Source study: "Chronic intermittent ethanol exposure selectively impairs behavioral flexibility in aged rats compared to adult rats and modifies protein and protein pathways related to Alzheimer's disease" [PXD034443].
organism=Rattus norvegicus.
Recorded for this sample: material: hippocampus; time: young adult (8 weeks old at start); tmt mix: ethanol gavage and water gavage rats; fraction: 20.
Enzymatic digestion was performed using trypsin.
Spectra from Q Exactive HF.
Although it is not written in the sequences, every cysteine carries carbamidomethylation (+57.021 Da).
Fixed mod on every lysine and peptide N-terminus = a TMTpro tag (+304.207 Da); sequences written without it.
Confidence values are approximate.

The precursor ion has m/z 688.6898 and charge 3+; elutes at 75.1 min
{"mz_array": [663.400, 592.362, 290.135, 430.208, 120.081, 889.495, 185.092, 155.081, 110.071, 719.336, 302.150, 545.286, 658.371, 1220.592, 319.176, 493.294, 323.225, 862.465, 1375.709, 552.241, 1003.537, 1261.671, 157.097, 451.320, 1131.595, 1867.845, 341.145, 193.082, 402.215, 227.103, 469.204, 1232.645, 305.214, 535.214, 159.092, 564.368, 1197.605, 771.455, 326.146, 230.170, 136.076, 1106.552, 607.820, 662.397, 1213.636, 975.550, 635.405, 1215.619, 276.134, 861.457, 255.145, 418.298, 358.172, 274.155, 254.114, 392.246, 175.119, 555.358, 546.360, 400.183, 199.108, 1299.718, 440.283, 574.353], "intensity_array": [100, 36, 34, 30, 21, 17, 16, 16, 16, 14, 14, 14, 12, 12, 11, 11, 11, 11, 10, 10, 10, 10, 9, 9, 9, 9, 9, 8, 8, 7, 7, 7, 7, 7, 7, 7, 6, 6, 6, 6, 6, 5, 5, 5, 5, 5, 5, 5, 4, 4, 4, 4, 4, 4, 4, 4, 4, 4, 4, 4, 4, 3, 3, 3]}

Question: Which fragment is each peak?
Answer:
120.081: F immonium
155.081: internal PG
157.097: internal PS-CO
185.092: internal PS
193.082: y2
199.108: internal PE-CO
227.103: internal PE
276.134: internal FQ
290.135: y3
302.150: internal PGF
305.214: whole tag
341.145: internal PEN
392.246: b1
400.183: y4-H2O
430.208: internal PGFQ
469.204: internal PENQ
493.294: b2
564.368: a3
574.353: b3-H2O
592.362: b3
635.405: a4
663.400: b4
719.336: y7
889.495: b6
1003.537: b7
1131.595: b8
1215.619: b9-NH3
1232.645: b9

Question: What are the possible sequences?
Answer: STVAPENQTIPGFQPSS - 0.99

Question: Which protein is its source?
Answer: Steroid receptor RNA activator 1 (Sra1, Q6QGW5), residues 203 to 219.

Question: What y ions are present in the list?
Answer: y2, y3 and y7.

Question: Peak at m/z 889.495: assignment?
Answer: m/z 889.495 is assigned as b6, that is, the first 6 residues (STVAPE), charge 1+.

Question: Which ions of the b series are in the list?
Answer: b1, b2, b3, b4, b6, b7, b8 and b9.